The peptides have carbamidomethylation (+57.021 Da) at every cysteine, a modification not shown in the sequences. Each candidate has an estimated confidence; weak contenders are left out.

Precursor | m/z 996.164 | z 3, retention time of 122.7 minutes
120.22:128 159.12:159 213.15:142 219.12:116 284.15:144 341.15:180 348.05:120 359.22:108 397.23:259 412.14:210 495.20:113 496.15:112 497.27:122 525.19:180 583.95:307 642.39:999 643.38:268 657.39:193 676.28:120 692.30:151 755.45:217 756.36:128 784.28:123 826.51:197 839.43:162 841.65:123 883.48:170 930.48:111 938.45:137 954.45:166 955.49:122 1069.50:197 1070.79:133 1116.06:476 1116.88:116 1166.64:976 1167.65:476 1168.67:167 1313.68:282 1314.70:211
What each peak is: y3+ (359.22), y6+ (642.39), y7+ (755.45), y8+ (826.51), y10+ (1069.50), y11+ (1166.64), y11++ (583.95), y12+ (1313.68), y12++ (657.39), b2+ (219.12), b4+ (495.20), b7+ (784.28), b8+ (883.48), b19++ (1116.06), y3-H2O+ (341.15), b3-H2O+ (348.05), a9+ or y9+ (954.45), immonium W (159.12), y6+ 13C (643.38), y7+ 13C (756.36), y11+ 13C (1167.65)
Candidate: FAM[+15.9949]EMSAVVYKDWVFPDQALPADLVK (85%); else other (15%)
Calculated mass: 2985.4656 Da
Explained intensity: 68%
Bond coverage: 11 of 25
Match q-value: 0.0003
Observed mass: 2985.470 Da

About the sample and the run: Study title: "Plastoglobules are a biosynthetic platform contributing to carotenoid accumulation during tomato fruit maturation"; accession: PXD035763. organism=Solanum lycopersicum. Experimental condition: strain: Micro-Tom; material: fruit plastoglobules. The digesting enzyme was trypsin. The instrument in this experiment was Orbitrap Exploris 480. Low-resolution MS/MS; allow 0.5 m/z on fragment masses.